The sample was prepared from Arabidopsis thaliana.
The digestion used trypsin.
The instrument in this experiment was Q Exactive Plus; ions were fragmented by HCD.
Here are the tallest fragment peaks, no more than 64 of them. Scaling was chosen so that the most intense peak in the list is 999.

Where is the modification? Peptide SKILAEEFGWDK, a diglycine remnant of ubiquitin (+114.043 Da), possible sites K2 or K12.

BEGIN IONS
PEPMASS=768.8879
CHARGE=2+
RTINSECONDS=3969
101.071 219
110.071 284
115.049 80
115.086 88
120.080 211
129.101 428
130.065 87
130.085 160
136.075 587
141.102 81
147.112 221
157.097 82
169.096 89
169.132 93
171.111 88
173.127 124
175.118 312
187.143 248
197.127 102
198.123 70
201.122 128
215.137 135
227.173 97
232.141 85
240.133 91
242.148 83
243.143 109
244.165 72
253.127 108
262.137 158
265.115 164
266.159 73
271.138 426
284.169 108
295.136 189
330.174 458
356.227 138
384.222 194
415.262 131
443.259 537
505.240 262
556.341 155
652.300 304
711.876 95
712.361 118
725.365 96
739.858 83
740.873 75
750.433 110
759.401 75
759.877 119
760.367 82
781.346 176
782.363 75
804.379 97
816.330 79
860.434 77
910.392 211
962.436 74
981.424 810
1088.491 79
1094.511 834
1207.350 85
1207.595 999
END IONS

With the modification at K2, the peptide reads SK[+114.0429]ILAEEFGWDK. Ion evidence (y8 at 981.424, y9 at 1094.511 and y10 at 1207.595) fits K2, not K12.

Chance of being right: 0.99
Peak labels: 120.08 imm. F; 129.10 y1-H2O; 130.09 y1-NH3; 147.11 y1; 227.17 int. IL; 262.14 y2; 330.17 b2; 356.23 int. K[+114.0429]I; 415.26 a3; 443.26 b3; 505.24 y4; 556.34 b4; 652.30 y5; 725.37 y11++; 759.88 precursor-H2O++; 760.37 precursor-NH3++; 781.35 y6; 910.39 y7; 981.42 y8; 1094.51 y9; 1207.60 y10